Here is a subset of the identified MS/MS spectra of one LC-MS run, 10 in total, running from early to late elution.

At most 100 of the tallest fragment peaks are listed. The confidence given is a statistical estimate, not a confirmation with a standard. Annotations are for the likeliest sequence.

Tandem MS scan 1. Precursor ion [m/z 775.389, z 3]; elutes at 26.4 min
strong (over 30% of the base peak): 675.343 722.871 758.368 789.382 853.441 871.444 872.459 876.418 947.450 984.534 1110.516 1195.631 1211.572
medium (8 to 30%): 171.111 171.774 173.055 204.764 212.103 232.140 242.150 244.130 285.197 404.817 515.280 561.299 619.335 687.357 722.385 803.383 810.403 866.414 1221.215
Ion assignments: 561.299 = y5, 675.343 = y6, 789.382 = y7, 876.418 = y8, 947.450 = y9, 1110.516 = y10, 1211.572 = y11, 242.150 = b3, 758.368 = b8, 871.444 = b9, 984.534 = b10, 853.441 = b9-H2O, 1195.631 = b12-H2O, 173.055 = internal-N[Deamidated]G, 244.130 = internal-DK
Proposed sequence: GAIDKN[Deamidated]GTIIQTYASNNTNAQK via the M+1 peak
Probability: 0.90
Modifications: deamidation on N6 | Calculated monoisotopic mass: 2322.1452 Da | Source protein: Glycosyl hydrolase family 25 (HMP0721_0693, E6MFB0) | Organism: Pseudoramibacter alactolyticus

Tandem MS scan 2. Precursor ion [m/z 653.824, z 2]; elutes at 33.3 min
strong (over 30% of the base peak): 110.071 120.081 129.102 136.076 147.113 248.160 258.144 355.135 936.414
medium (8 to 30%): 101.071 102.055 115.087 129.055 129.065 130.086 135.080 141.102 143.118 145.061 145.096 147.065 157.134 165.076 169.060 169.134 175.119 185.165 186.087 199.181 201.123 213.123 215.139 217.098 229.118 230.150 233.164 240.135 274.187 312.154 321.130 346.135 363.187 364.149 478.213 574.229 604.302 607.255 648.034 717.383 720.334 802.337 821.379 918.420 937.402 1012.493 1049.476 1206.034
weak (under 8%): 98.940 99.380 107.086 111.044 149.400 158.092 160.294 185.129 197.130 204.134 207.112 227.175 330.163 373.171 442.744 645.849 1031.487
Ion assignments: 147.113 = y1, 248.160 = y2, 363.187 = y3, 478.213 = y4, 607.255 = y5, 720.334 = y6, 821.379 = y7, 936.414 = y8, 145.061 = b2, 258.144 = b3, 129.102 = y1-H2O, 130.086 = y1-NH3, 1031.487 = y9-H2O, 240.135 = b3-H2O, 230.150 = a3, 312.154 = internal-LDT-H2O, 330.163 = internal-LDT, 102.055 = E immonium
Proposed sequence: SGLLDTIEDN[Deamidated]TK
Probability: 0.99
Modifications: deamidation on N10 | Calculated monoisotopic mass: 1305.6300 Da | Source protein: Putative glycolate oxidase, subunit GlcD (HMP0721_1530, E6MHP5) | Organism: Pseudoramibacter alactolyticus

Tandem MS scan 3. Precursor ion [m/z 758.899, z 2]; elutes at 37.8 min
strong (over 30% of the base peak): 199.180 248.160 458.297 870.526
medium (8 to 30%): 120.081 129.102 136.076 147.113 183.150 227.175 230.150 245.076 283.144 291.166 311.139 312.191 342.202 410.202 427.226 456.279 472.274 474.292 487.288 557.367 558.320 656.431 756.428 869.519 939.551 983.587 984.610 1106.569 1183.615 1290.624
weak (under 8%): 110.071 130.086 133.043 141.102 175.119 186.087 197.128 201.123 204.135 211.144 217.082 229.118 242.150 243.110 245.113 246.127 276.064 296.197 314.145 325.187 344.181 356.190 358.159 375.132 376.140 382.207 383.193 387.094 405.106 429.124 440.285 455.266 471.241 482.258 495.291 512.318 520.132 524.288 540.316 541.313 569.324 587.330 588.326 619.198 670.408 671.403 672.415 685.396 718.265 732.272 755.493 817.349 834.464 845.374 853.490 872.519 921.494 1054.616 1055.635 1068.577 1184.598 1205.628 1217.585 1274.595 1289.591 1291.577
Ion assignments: 147.113 = y1, 204.135 = y2, 291.166 = y3, 487.288 = y5, 558.320 = y6, 671.403 = y7, 834.464 = y8, 921.494 = y9, 1106.569 = y11, 1205.628 = y12, 311.139 = b2, 410.202 = b3, 845.374 = b7, 129.102 = y1-H2O, 130.086 = y1-NH3, 540.316 = y6-H2O, 283.144 = a2, 382.207 = a3, 120.081 = F immonium, 136.076 = Y immonium
Proposed sequence: YFVGQSYLAPVSGK via the M+1 peak
Probability: 0.99
Modifications: none | Calculated monoisotopic mass: 1514.7769 Da | Source protein: Cupin domain protein (HMP0721_2383, E6MK47) | Organism: Pseudoramibacter alactolyticus

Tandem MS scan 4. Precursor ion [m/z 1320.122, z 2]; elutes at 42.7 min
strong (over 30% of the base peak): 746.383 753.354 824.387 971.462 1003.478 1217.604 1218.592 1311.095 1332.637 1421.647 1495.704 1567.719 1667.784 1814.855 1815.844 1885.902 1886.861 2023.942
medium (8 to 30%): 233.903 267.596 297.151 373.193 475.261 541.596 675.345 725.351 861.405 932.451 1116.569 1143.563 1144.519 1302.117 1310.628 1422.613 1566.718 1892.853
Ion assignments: 475.261 = y4, 675.345 = y6, 746.383 = y7, 861.405 = y8, 932.451 = y9, 1003.478 = y10, 1116.569 = y11, 1217.604 = y12, 1332.637 = y13, 1495.704 = y14, 1566.718 = y15, 1667.784 = y16, 1814.855 = y17, 1885.902 = y18, 753.354 = b7, 824.387 = b8, 971.462 = b9, 1143.563 = b11, 1421.647 = b13, 1892.853 = b18, 1310.628 = precursor-H2O^2, 1311.095 = precursor-NH3^2, 1567.719 = y15 M+1, 1815.844 = y17 M+1
Proposed sequence: TLTDQGHAFTAYDTLAADAAEQTAR via the M+1 peak
Probability: 0.99
Modifications: none | Calculated monoisotopic mass: 2637.2307 Da | Source protein: 4-phosphoerythronate dehydrogenase (pdxB, E6MDT0) | Organism: Pseudoramibacter alactolyticus

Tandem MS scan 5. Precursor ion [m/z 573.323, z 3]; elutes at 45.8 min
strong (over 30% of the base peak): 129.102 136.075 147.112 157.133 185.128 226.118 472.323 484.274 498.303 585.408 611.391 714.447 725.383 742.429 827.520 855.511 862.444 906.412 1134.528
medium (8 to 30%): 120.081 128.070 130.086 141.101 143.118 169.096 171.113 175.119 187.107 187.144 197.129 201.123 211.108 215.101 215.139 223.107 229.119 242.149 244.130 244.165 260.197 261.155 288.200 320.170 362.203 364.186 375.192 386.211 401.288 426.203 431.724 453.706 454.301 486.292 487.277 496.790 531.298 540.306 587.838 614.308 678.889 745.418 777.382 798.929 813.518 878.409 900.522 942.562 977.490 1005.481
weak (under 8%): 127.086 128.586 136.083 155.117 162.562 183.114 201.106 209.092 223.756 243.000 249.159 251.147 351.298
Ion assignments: 147.112 = y1, 261.155 = y2, 362.203 = y3, 725.383 = y6, 862.444 = y7, 431.724 = y7^2, 498.303 = b4, 611.391 = b5, 742.429 = b6, 855.511 = b7, 496.790 = b8^2, 540.306 = b9^2, 129.102 = y1-H2O, 130.086 = y1-NH3, 244.130 = y2-NH3, 127.086 = b2-NH3^2, 531.298 = b9-H2O^2, 587.838 = b10-H2O^2, 827.520 = a7, 364.186 = internal-SIY, 136.075 = Y immonium
Proposed sequence: RLLDLMIHSIYTNK via the M+1 peak
Probability: 0.99
Modifications: none | Calculated monoisotopic mass: 1715.9393 Da | Source protein: Chaperone protein HtpG (htpG, E6MI20) | Organism: Pseudoramibacter alactolyticus

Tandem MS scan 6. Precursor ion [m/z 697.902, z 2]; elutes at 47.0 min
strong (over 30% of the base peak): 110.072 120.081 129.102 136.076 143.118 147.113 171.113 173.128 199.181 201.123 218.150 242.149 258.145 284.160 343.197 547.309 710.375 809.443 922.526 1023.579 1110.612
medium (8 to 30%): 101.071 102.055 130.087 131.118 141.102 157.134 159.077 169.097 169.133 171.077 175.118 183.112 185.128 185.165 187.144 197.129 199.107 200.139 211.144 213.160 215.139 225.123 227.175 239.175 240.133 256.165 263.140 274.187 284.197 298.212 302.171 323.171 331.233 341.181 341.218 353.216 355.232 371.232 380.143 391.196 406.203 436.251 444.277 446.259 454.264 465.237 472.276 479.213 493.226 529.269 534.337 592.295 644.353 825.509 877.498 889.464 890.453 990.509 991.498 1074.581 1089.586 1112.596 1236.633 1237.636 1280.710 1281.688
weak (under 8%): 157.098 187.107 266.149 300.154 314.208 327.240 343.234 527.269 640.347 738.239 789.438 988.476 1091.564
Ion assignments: 147.113 = y1, 218.150 = y2, 331.233 = y3, 446.259 = y4, 547.309 = y5, 710.375 = y6, 809.443 = y7, 922.526 = y8, 1023.579 = y9, 1110.612 = y10, 1280.710 = y12, 171.113 = b2, 284.197 = b3, 371.232 = b4, 472.276 = b5, 129.102 = y1-H2O, 130.087 = y1-NH3, 200.139 = y2-H2O, 201.123 = y2-NH3, 314.208 = y3-NH3, 353.216 = b4-H2O, 454.264 = b5-H2O, 143.118 = a2, 343.234 = a4, 240.133 = internal-GLS-H2O, 258.145 = internal-GLS, 284.160 = internal-LST-H2O, 300.154 = internal-DIA, 302.171 = internal-LST, 380.143 = internal-YTD, 479.213 = internal-VYTD, 493.226 = internal-YTDI, 136.076 = Y immonium
Proposed sequence: IGLSTLVYTDIAK via the M+1 peak
Probability: 0.99
Modifications: none | Calculated monoisotopic mass: 1392.7864 Da | Source protein: 1-(5-phosphoribosyl)-5-[(5-phosphoribosylamino)methylideneamino] imidazole-4-carboxamide isomerase (hisA, E6MGI8) | Organism: Pseudoramibacter alactolyticus

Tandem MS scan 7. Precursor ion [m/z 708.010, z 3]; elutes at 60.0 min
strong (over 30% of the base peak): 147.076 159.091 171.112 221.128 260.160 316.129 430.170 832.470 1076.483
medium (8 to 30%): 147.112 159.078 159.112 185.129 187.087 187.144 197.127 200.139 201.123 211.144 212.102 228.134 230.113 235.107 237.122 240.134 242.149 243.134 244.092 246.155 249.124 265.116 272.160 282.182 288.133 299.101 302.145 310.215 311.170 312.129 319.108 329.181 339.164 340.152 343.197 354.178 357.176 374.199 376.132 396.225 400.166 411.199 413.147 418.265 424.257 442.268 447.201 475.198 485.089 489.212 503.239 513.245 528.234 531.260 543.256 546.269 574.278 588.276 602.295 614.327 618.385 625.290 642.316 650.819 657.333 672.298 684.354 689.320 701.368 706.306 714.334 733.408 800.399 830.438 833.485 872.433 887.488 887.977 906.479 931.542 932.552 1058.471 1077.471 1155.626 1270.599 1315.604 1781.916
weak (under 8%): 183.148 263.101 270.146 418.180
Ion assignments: 147.076 = y1, 260.160 = y2, 374.199 = y3, 689.320 = y5, 171.112 = b2, 242.149 = b3, 329.181 = b4, 442.268 = b5, 602.295 = b6, 701.368 = b7, 872.433 = b10, 1076.483 = b12, 243.134 = y2-NH3, 357.176 = y3-NH3, 672.298 = y5-NH3, 311.170 = b4-H2O, 424.257 = b5-H2O, 1058.471 = b12-H2O, 1315.604 = b15-H2O, 228.134 = internal-GVA, 272.160 = internal-LAS, 319.108 = internal-GGGM[Oxidation], 430.170 = internal-WEN, 543.256 = internal-WENL, 159.091 = W immonium
Proposed sequence: GLASLC[Carbamidomethyl]VGGGM[Oxidation]GVASVWENLQ via the M+1 peak
Probability: 0.99
Modifications: carbamidomethylation on C6 and oxidation on M11 | Calculated monoisotopic mass: 2120.0031 Da | Source protein: Acetyl-CoA acetyltransferase (HMP0721_1667, E6MHW2) | Organism: Pseudoramibacter alactolyticus

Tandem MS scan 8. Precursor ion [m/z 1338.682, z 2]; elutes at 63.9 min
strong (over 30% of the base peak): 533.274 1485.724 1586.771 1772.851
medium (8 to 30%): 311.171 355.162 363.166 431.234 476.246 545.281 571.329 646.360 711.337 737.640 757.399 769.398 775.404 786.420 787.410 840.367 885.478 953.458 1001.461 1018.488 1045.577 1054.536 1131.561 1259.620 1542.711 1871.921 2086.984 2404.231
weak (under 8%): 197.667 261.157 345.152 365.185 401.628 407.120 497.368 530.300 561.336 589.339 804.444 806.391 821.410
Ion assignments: 365.185 = y3, 533.274 = y5, 646.360 = y6, 775.404 = y7, 1018.488 = y9, 1131.561 = y10, 1259.620 = y11, 1485.724 = y13, 1586.771 = y14, 1772.851 = y15, 1871.921 = y16, 2086.984 = y18, 363.166 = b4, 476.246 = b5, 589.339 = b6, 757.399 = y7-H2O, 1001.461 = y9-NH3, 345.152 = b4-H2O, 571.329 = b6-H2O, 786.420 = b8-H2O, 885.478 = b9-H2O, 561.336 = a6, 261.157 = internal-FL, 355.162 = internal-PEQ
Proposed sequence: GGTFLLNTVWTPEQINEELPASMK via the M+1 peak
Probability: 0.99
Modifications: none | Calculated monoisotopic mass: 2674.3313 Da | Source protein: Pyruvate:ferredoxin oxidoreductase (nifJ, E6MEU9) | Organism: Pseudoramibacter alactolyticus

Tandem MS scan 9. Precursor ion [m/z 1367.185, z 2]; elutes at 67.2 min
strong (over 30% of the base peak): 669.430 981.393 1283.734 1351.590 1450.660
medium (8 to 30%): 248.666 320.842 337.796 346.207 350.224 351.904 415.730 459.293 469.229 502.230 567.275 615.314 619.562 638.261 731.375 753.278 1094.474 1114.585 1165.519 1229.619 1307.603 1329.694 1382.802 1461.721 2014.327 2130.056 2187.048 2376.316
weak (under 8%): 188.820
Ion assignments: 346.207 = y3, 459.293 = y4, 669.430 = y6, 1283.734 = y12, 1382.802 = y13, 753.278 = b7, 981.393 = b9, 1094.474 = b10, 1165.519 = b11, 1351.590 = b12, 1450.660 = b13, 502.230 = internal-PGAFE, 615.314 = internal-PGAFEI
Proposed sequence: HGVNDDDIDIAWVPGAFEIPLIAQK
Probability: 0.90
Modifications: none | Calculated monoisotopic mass: 2732.3810 Da | Source protein: 6,7-dimethyl-8-ribityllumazine synthase (ribH, E6MEE5) | Organism: Pseudoramibacter alactolyticus

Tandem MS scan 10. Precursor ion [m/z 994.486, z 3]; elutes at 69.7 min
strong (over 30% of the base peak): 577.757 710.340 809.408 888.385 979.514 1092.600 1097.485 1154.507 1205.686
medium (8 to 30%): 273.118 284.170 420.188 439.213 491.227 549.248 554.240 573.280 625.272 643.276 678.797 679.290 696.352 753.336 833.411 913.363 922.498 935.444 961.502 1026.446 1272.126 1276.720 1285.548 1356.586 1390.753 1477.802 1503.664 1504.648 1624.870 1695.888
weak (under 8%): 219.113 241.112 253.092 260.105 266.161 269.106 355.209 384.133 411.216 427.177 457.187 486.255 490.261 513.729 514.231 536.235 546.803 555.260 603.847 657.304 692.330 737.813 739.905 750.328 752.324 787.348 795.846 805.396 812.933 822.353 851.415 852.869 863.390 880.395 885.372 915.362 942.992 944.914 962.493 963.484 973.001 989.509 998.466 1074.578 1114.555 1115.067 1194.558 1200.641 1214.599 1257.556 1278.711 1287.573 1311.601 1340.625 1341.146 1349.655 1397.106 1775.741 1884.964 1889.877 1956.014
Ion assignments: 284.170 = y2, 355.209 = y3, 486.255 = y4, 573.280 = y5, 710.340 = y6, 809.408 = y7, 922.498 = y8, 979.514 = y9, 490.261 = y9^2, 1092.600 = y10, 546.803 = y10^2, 1205.686 = y11, 1276.720 = y12, 1390.753 = y13, 1477.802 = y14, 1624.870 = y15, 812.933 = y15^2, 1695.888 = y16, 1114.555 = y21^2, 439.213 = b4, 554.240 = b5, 625.272 = b6, 753.336 = b7, 913.363 = b8, 457.187 = b8^2, 1026.446 = b9, 513.729 = b9^2, 1097.485 = b10, 549.248 = b10^2, 1154.507 = b11, 577.757 = b11^2, 1285.548 = b12, 643.276 = b12^2, 1356.586 = b13, 678.797 = b13^2, 1503.664 = b14, 752.324 = b14^2, 795.846 = b15^2, 852.869 = b16^2, 888.385 = b17^2, 266.161 = y2-H2O, 692.330 = y6-H2O, 961.502 = y9-H2O, 962.493 = y9-NH3, 1074.578 = y10-H2O, 536.235 = b5-H2O, 1340.625 = b26-NH3^2, 411.216 = a4, 885.372 = a8, 1257.556 = a12, 219.113 = internal-AF, 241.112 = internal-MH-CO, 253.092 = internal-HD, 260.105 = internal-AGM, 269.106 = internal-MH, 273.118 = internal-SNA, 384.133 = internal-MHD, 420.188 = internal-AFSN, 427.177 = internal-HSMA, 514.231 = b9^2 M+1
Proposed sequence: AVMHDAQC[Carbamidomethyl]LAGMAFSNALLGIVHSMAHK via the M+1 peak
Probability: 0.99
Modifications: carbamidomethylation on C8 | Calculated monoisotopic mass: 2979.4340 Da | Source protein: Alcohol dehydrogenase, iron-dependent (HMP0721_2053, E6MJ68) | Organism: Pseudoramibacter alactolyticus

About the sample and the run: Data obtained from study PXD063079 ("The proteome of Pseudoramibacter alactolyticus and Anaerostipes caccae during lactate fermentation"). The study covers Anaerostipes caccae and Pseudoramibacter alactolyticus. Sample conditions: material: cells; time: mid-exponential phase. Peptides were generated by digestion with trypsin. The peptide ions were fragmented by HCD; the mass spectrometer was Q Exactive.